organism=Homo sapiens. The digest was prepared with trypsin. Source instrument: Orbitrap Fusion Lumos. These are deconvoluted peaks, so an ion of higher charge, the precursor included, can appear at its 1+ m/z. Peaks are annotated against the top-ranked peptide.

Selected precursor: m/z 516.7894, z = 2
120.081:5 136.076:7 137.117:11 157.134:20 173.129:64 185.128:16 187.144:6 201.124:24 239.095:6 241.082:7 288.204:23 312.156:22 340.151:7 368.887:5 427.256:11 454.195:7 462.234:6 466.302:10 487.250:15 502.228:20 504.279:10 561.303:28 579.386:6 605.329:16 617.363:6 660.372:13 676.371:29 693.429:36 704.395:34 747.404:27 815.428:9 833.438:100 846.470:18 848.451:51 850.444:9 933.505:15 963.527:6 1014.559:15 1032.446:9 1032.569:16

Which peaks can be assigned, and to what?
b8 at 848.45 | y4 at 561.30 | y6 at 747.40 | a2 at 157.13 | precursor at 1032.57 | b2 at 185.13 | y5 at 660.37 | immonium Y at 136.08 | y3 at 462.23

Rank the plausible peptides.
ALTSVVNYR[Label:13C(6)15N(4)]
Conf.: 99%